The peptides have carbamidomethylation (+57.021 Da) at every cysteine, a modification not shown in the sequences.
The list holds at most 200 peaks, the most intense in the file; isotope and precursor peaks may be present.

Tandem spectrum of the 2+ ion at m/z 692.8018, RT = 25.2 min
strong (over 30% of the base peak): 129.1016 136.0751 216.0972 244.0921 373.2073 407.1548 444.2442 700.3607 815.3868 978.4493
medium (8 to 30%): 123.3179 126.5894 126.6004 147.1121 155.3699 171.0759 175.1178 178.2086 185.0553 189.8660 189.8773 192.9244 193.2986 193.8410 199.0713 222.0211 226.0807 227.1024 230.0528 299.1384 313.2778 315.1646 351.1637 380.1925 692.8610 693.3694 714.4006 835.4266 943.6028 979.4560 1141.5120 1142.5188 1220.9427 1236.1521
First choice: NEYYDAGQAPEK (99%)
Elemental formula: C60H85N15O23
Calculated monoisotopic mass: 1383.5943 Da
Matched intensity: 67%
Backbone bonds with an ion: 8 of 11
Protein match: Isoleucine--tRNA ligase (ileS, A5FM29)
Protein's organism: Flavobacterium johnsoniae
Neutral mass: 1383.589 Da
What each peak is:
y1 147.1121
y3 373.2073
y4 444.2442
y6(2+) 315.1646
y7 700.3607
y8 815.3868
y9 978.4493
y10 1141.5120
b2 244.0921
b3 407.1548
y1-H2O 129.1016
b2-H2O 226.0807
a2 216.0972
internal PE 227.1024
imm Y 136.0751
y9 M+1 979.4560
y10 M+1 1142.5188

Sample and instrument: Sample species: Flavobacterium johnsoniae UW101. Sample conditions: strain: UW101; extract: SDS-PAGE gel bands, trypsin digest. The proteins were cleaved with trypsin. Instrument used: Orbitrap Fusion Lumos.